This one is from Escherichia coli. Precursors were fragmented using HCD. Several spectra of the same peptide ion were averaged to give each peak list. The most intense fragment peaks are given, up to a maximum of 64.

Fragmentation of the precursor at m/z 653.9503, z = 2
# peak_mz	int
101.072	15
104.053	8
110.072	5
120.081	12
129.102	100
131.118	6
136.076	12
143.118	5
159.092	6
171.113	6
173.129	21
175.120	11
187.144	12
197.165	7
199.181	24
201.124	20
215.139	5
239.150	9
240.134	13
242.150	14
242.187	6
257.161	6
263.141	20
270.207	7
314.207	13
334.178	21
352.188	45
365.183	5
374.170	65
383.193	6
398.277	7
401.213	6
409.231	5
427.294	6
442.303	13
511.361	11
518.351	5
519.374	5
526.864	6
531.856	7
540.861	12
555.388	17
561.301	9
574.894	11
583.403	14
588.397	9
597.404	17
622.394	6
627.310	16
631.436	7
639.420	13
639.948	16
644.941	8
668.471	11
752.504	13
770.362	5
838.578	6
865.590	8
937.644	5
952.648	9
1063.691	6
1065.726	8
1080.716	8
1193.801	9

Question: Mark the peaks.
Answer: y1 +R (175.120); y10 (1193.801); y10^2+ (597.404); b2 +LS (201.124); b3 +I (314.207); b4 +L (427.294); b5 +R (583.403); b9^2+ (518.351); y10-H2O^2+ (588.397); a2 (173.129); precursor-H2O^2+ (644.941)

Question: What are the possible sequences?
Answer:
* LSILRILLLPR, probability 99%

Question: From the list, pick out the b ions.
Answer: b2, b3, b4, b5 and b9.

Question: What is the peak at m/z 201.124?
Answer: Peak m/z 201.124 -> b2: the first 2 residues (LS), charge 1+.

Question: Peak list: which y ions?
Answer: y1 and y10.